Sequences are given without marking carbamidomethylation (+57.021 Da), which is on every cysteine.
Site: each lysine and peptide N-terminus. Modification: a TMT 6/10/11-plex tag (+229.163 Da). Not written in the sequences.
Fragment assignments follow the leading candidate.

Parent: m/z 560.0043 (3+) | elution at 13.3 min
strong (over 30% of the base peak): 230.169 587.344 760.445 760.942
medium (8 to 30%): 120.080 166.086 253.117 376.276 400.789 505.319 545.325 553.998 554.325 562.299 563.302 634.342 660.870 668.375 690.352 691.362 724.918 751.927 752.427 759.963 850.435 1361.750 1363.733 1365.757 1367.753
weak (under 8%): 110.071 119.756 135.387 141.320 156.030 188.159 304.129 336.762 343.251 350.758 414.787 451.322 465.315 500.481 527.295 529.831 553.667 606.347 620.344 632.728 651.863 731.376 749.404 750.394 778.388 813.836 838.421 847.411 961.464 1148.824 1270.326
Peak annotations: y1 at 376.28, y2 at 505.32, y3 at 620.34, y5 at 850.44, y7^2+ at 668.38, b1 at 343.25, b2^2+ at 350.76, b3^2+ at 414.79, b4^2+ at 465.32, b5^2+ at 529.83, b6^2+ at 587.34, b7^2+ at 651.86, y4-H2O at 731.38, y6-NH3 at 961.46, prec-H2O^3+ at 554.00, prec-NH3^3+ at 554.33, cleaved tag at 230.17
Suggested sequence: LKQTEDEK - 99%
Modified residues: only the fixed ones; Molecular formula: C65[13C]12H131N14[15N]3O23; Calculated mass: 1676.9917 Da; Precursor error: -0.4 ppm; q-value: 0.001; Protein match: Myosin-9 (MYH9, P14105); Residues: 1331-1338; Protein's organism: Gallus gallus; Neutral mass: 1676.991 Da

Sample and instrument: Biological source: Gallus gallus. Experimental condition: strain: specific-pathogen-free chicken; material: bursa of Fabricius; fraction: 8. The digestion used trypsin. The instrument was Q Exactive Plus, and the fragmentation method was HCD.